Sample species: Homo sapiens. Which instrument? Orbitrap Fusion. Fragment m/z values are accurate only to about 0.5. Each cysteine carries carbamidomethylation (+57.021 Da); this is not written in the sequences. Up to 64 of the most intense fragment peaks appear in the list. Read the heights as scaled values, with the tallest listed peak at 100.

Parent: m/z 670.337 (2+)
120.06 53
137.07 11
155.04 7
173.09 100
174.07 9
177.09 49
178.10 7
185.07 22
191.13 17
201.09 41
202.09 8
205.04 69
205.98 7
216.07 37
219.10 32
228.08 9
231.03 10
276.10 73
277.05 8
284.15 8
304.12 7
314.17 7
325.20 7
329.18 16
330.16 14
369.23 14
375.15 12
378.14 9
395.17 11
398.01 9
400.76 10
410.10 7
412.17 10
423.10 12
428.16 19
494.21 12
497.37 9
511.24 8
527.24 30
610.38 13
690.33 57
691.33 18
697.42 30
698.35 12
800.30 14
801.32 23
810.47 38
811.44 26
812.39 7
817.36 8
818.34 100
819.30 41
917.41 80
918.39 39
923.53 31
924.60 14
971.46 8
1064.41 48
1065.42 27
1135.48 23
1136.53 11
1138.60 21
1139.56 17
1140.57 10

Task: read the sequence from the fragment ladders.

Precursor m/z 670.337, charge 2+, neutral mass 1338.659 Da.

Here is the y series, read from the C-terminus and starting from water plus a proton (19.018):
y(n) 185.07: +166.05 = a gap (residues unknown)
y(n) 314.17: +129.10 = E
y(n) 428.16: +113.99 = N
y(n) 527.24: +99.08 = V
y(n) 690.33: +163.09 = Y
y(n) 818.34: +128.01 = K/Q
y(n) 917.41: +99.07 = V
y(n) 1064.41: +147.00 = F
y(n) 1135.48: +71.07 = A
Beyond the last y ion, up to the whole peptide (MH+): 204.19 = perhaps F + G, or G + M(+15.99) (order unknown)

Take a proton (1.007) as the start and read the b series from the N-terminus:
b2 205.04: +204.03 = perhaps F + G, or G + M(+15.99) (order unknown)
b3 276.10: +71.06 = A
b4 423.10: +147.00 = F

Partial sequence: <204.03>AFV(K/Q)YVNE<166.05>.

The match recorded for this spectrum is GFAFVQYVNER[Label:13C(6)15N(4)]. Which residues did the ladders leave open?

204.03: GF, 204.090 by calculation
166.05: R[Label:13C(6)15N(4)], 166.109 by calculation
Peptide mass: 1338.660 Da (calculated).

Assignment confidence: 99%
Fragment assignments: 185.07 [y1+], 314.17 [y2+], 428.16 [y3+], 527.24 [y4+], 690.33 [y5+], 818.34 [y6+], 917.41 [y7+], 1064.41 [y8+], 1135.48 [y9+], 205.04 [b2+], 276.10 [b3+], 423.10 [b4+], 800.30 [y6-H2O+], 801.32 [y6-NH3+], 400.76 [y6-H2O++], 177.09 [a2+], 395.17 [a4+], 494.21 [a5+], 120.06 [imm F], 691.33 [y5+ 13C], 819.30 [y6+ 13C], 918.39 [y7+ 13C], 1065.42 [y8+ 13C], 1136.53 [y9+ 13C]